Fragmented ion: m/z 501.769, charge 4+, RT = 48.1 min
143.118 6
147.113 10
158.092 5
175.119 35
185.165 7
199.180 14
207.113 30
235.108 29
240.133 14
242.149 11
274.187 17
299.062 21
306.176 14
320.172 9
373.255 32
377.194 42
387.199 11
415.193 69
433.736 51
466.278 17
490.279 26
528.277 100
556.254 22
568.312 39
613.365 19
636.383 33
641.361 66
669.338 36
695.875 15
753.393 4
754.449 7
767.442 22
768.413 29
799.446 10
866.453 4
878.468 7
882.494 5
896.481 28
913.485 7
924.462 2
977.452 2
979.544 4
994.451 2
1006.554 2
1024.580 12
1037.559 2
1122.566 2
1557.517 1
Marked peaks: [(528.277, "b4"), (415.193, "b3"), (641.361, "b5"), (175.119, "y1"), (373.255, "y3"), (896.481, "y8-98"), (767.442, "y7-98"), (613.365, "a5"), (274.187, "y2"), (1024.580, "y9-98"), (242.149, "int. IQ"), (387.199, "a3"), (754.449, "b6"), (158.092, "y1-17"), (994.451, "y8")]
Proposed sequence: REEIIIQKEVS(ph)PEVVR (confidence 90%)
Mods: phosphorylation on S11 | Molecular formula: C84H147N24O30P | Explained intensity: 46% | Cleavages seen: 8 of 15 | Source protein: Zinc finger CCCH domain-containing protein 13 (Zc3h13, E9Q784) | Taxon: Mus musculus | Measured neutral mass: 2003.047 Da | Order taken from the database: R1-E3, Q7-K8, E9-E13

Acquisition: The sample was taken from Mus musculus. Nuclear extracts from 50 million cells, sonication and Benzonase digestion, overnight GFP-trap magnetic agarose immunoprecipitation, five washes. Sample conditions: material: nuclear extract; extract: GFP-trap immunoprecipitate. Digested with trypsin. Instrument = Q Exactive HF-X; fragmentation = HCD.